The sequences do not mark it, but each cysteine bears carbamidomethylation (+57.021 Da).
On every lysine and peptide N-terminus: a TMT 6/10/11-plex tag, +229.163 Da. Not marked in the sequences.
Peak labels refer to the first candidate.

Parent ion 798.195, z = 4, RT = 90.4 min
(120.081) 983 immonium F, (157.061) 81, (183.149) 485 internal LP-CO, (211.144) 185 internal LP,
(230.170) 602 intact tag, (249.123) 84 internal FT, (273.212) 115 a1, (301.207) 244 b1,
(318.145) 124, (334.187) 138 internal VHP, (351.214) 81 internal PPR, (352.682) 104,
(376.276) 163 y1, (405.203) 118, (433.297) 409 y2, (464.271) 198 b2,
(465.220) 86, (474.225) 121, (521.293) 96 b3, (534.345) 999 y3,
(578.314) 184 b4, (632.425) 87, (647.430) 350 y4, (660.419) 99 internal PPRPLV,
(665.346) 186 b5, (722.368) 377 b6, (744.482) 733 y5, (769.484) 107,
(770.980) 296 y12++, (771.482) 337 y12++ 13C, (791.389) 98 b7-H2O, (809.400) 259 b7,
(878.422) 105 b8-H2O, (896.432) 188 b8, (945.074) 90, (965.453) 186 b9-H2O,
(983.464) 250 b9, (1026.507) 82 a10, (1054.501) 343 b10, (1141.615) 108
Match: AYGGSGSSSAFTSFLPPRPLVHPLTGK
How sure: 0.99
Next best: none
Modifications: only the fixed ones | Calculated monoisotopic mass: 3188.7388 Da | Bond coverage: 16 of 26 | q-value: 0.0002 | Protein: SH3 and multiple ankyrin repeat domains protein 1 (Shank1, D3YZU1)

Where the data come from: Taxonomy: Mus musculus. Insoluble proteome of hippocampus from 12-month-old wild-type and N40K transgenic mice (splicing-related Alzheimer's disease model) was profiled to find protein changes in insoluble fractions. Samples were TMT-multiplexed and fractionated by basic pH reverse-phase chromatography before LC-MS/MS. Protein cleavage by trypsin. Spectra from Q Exactive HF, fragmentation method HCD.